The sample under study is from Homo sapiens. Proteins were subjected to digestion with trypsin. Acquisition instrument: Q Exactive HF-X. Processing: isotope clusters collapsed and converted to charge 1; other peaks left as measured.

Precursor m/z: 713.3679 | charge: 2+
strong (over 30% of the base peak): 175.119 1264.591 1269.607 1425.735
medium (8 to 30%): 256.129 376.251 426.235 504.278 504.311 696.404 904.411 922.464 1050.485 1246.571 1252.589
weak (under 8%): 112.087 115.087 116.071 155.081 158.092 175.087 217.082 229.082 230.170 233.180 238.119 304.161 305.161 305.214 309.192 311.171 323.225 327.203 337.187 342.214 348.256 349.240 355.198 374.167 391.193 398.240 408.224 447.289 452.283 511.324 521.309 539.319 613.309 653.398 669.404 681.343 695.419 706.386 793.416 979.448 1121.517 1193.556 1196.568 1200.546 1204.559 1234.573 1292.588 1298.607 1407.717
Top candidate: [TMTpro]-AAGW[Oxidation]SELSER 90%
Molecular formula: C55[13C]7H97N15[15N]2O21; Intensity explained: 35%; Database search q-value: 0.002; Observed mass: 1424.721 Da; Residues the ladder does not order: none
What each peak is: 112.087 (Imm-R-NH3), 158.092 (y1-NH3), 175.119 (y1), 304.161 (y2), 305.214 (whole tag), 348.256 (a1), 374.167 (y3-NH3), 376.251 (b1), 391.193 (y3), 447.289 (b2), 504.278 (y4), 504.311 (b3), 706.386 (b4), 793.416 (b5), 904.411 (y7-H2O), 922.464 (b6), 979.448 (y8), 1050.485 (y9), 1425.735 (prec)